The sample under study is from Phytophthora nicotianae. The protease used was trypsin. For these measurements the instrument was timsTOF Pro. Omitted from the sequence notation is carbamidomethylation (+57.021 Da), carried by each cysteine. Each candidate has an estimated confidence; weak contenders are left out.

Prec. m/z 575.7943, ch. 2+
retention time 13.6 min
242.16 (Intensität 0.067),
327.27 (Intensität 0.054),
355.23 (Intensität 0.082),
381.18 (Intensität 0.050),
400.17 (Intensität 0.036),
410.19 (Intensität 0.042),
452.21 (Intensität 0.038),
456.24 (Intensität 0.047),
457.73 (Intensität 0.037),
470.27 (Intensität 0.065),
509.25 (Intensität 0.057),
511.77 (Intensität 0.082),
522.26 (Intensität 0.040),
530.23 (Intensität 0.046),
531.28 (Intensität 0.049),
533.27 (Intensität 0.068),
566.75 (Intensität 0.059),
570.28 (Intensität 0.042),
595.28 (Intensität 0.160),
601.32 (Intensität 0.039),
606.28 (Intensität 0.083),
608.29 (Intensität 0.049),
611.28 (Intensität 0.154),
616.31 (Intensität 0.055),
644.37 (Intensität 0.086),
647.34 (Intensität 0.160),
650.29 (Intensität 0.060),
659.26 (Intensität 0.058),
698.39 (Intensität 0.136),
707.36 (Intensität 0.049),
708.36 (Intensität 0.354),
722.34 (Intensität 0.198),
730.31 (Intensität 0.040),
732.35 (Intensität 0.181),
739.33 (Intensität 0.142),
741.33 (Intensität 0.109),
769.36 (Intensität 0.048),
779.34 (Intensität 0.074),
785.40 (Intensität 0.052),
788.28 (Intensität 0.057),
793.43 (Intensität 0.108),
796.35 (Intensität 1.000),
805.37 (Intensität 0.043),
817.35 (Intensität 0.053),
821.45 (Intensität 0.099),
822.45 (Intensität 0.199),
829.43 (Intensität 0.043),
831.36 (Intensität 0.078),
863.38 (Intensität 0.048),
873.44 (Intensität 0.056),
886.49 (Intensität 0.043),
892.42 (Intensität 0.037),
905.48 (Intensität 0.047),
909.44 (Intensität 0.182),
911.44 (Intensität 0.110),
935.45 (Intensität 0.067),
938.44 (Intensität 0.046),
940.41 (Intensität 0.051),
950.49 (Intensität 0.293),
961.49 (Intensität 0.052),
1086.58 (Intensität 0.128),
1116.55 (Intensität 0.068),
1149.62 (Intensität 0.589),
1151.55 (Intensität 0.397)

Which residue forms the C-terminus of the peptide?
Lysine, written K.

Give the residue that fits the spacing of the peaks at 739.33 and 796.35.
The gap comes to 57.02. The residue that fits is glycine (G), residue mass 57.02.

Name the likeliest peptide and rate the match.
{"AGLLGQTTDM[Oxidation]K": 0.99}

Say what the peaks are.
y7 at 796.35, y8 at 909.44, y7-CH4SO at 732.35, y5 at 611.28, y6 at 739.33, b4 at 355.23, y9^2+ at 511.77, y7-NH3 at 779.34, y10-H2O^2+ at 531.28, y8-NH3 at 892.42

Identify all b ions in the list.
b4.

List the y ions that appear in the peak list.
y5, y6, y7, y8 and y9.